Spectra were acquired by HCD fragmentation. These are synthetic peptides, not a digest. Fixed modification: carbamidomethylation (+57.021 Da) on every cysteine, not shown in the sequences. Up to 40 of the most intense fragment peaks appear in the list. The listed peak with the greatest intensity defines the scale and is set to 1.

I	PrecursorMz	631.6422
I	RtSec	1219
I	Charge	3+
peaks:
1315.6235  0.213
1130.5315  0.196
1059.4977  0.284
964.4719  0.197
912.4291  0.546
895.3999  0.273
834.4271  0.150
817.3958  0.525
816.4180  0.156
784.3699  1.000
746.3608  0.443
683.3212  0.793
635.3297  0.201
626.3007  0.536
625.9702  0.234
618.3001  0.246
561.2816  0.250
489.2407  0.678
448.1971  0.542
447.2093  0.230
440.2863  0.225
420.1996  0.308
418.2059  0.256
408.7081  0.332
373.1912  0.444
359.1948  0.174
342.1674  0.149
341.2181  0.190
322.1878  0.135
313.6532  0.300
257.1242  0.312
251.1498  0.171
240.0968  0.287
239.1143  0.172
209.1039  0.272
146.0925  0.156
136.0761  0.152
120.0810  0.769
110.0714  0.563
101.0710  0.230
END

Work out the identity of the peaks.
{"a1": 101.0710, "Imm-H": 110.0714, "Imm-F": 120.0810, "int. AH": 209.1039, "b2-H2O": 239.1143, "b2-NH3": 240.0968, "int. HL": 251.1498, "b2": 257.1242, "y5++": 313.6532, "int. AHL": 322.1878, "y6++": 342.1674, "b7-H2O++": 373.1912, "b8-H2O++": 408.7081, "y3": 418.2059, "b4-H2O": 447.2093, "b4-NH3": 448.1971, "y4": 489.2407, "b5-NH3": 561.2816, "b6-NH3": 618.3001, "p-NH3+++": 625.9702, "y5": 626.3007, "b6": 635.3297, "y6": 683.3212, "b7-NH3": 746.3608, "y7": 784.3699, "b8-H2O": 816.4180, "b8-NH3": 817.3958, "b8": 834.4271, "y8-NH3": 895.3999, "y8": 912.4291, "b9-NH3": 964.4719, "y9": 1059.4977, "y10": 1130.5315, "y12": 1315.6235}

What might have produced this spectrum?
  QQAHLGQAFQTGHAQRD	high

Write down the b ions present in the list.
b2, b6 and b8.

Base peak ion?
m/z 784.3699 is assigned as y7, that is, the last 7 residues (TGHAQRD), charge 1+.

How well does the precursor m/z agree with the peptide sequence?
The theoretical m/z is 631.6419, which gives an error of +0.5 ppm.